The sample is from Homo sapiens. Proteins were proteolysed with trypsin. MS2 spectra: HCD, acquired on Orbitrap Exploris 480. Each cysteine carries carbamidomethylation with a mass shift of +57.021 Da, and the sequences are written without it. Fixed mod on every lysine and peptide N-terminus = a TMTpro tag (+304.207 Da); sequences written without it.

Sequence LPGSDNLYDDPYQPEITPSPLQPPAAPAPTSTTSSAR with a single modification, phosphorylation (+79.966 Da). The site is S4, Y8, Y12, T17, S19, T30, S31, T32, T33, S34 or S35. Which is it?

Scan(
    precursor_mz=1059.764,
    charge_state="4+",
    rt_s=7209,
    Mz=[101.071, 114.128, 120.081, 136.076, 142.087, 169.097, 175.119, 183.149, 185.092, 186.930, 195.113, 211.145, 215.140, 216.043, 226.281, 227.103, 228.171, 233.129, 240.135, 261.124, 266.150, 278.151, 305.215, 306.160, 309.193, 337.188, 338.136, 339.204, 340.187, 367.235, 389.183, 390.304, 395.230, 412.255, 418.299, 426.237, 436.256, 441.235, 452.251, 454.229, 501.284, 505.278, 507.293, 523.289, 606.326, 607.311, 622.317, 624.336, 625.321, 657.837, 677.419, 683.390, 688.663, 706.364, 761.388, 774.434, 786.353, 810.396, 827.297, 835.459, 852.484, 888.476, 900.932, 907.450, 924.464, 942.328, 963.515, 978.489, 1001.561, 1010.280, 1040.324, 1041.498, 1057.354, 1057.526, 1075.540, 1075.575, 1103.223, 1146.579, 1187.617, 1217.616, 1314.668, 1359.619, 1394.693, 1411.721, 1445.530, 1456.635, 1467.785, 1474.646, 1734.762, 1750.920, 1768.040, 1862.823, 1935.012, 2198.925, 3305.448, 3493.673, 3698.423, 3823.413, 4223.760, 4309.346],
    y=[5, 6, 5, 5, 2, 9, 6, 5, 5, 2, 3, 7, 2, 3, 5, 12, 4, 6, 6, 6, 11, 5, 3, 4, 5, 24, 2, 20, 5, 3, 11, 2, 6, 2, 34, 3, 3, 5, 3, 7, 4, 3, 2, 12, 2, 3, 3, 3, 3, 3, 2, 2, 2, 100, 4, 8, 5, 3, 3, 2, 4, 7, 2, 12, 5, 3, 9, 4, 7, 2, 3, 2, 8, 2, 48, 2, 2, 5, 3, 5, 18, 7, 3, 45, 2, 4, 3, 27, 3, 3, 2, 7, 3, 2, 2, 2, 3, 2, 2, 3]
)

b(5) at 774.434, b(6) at 888.476 and b(7) at 1001.561 can be explained by Y8 but not by S4. b(9) at 1359.619 and b(10) at 1474.646 will fit Y8 but will not fit Y12. A modification at Y8 accounts for b(9) at 1359.619, b(10) at 1474.646 and b(13) at 1862.823, whereas one at T17 does not. Modification site Y8, peptide LPGSDNLY[Phospho]DDPYQPEITPSPLQPPAAPAPTSTTSSAR.

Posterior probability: 99%
Peak identities: 706.364 -> y(15)++ | 1075.540 -> y(11) | 1411.721 -> y(15) | 418.299 -> b(1) | 1474.646 -> b(10) | 337.188 -> int. PPAA | 339.204 -> int. PLQ | 1314.668 -> y(14) | 523.289 -> int. PSPLQ | 907.450 -> y(9) | 227.103 -> int. PE | 266.150 -> int. PPA | 389.183 -> int. PYQ | 169.097 -> int. PA | 774.434 -> b(5) | 1862.823 -> b(13) | 211.145 -> int. PL | 1359.619 -> b(9) | 888.476 -> b(6) | 454.229 -> y(9)++ | 1001.561 -> b(7) | 261.124 -> int. PY | 240.135 -> int. PAA | 395.230 -> int. PSPL | 233.129 -> int. PY-CO | 175.119 -> y(1) | 340.187 -> int. PEI | 1146.579 -> y(12) | 1217.616 -> y(13) | 183.149 -> int. PL-CO | 101.071 -> imm. Q | 441.235 -> int. PEIT | 185.092 -> int. PS | 136.076 -> imm. Y | 761.388 -> y(16)-H2O++ | 978.489 -> y(10) | 1456.635 -> b(10)-H2O | 436.256 -> int. PLQP | 505.278 -> int. PPAAPA | 625.321 -> int. PEITPS | 195.113 -> int. PP | 305.215 -> intact tag | 657.837 -> y(14)++ | 1187.617 -> y(24)++ | 426.237 -> int. SPLQ | 810.396 -> y(8) | 1734.762 -> b(12) | 1394.693 -> y(15)-NH3 | 622.317 -> y(6) | 216.043 -> imm. Y(ph) | 390.304 -> a(1) | 1057.526 -> y(11)-H2O | 215.140 -> int. IT